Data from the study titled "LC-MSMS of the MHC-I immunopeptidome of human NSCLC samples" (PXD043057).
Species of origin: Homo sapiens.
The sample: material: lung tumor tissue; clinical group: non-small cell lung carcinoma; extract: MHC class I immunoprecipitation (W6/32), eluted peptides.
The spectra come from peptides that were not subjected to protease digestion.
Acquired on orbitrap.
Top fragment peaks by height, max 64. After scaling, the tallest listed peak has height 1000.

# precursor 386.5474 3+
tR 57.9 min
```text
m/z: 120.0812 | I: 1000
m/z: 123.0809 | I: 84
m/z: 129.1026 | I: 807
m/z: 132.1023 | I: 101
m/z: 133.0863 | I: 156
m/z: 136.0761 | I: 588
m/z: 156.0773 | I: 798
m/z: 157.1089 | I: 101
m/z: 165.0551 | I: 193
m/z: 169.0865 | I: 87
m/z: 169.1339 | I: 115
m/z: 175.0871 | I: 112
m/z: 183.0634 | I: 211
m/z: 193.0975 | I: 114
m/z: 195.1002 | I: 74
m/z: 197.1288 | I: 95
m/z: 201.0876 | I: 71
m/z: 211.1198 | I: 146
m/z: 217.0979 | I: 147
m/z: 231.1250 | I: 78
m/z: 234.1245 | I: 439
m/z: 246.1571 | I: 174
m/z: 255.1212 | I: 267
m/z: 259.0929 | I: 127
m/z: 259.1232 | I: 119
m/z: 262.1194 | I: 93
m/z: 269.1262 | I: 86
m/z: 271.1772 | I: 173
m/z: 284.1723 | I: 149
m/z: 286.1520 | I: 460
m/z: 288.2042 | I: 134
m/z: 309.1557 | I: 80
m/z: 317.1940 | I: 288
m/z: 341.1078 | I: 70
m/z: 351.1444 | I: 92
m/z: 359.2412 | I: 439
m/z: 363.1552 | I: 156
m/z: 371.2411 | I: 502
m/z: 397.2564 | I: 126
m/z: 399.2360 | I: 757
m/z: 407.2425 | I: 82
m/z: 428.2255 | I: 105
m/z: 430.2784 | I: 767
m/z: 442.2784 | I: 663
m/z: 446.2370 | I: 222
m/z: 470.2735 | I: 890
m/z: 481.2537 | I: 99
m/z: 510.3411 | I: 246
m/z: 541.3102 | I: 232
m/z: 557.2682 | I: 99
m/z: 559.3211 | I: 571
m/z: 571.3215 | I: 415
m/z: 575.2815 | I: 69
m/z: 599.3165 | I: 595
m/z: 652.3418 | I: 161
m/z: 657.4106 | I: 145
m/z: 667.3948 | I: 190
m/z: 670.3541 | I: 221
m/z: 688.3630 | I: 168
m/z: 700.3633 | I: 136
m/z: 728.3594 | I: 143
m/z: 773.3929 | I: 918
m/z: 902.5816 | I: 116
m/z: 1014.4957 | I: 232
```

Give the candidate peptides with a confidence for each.
- RELAEEAARL [99%]

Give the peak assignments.
ion	m/z
y1	132.1023
y2	288.2042
y3	359.2412
y4	430.2784
y5	559.3211
y6	688.3630
b2	286.1520
b3	399.2360
b4	470.2735
b5	599.3165
b6	728.3594
y2-NH3	271.1772
y5-H2O	541.3102
y6-H2O	670.3541
b2-NH3	269.1262
a3	371.2411
a4	442.2784
a5	571.3215
a6	700.3633
EAAR internal	428.2255

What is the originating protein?
Plectin (PLEC, Q15149), residues 1934 to 1943.

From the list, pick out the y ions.
y1, y2, y3, y4, y5 and y6.

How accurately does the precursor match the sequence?
Calculated m/z 386.5473 implies an error of +0.3 ppm.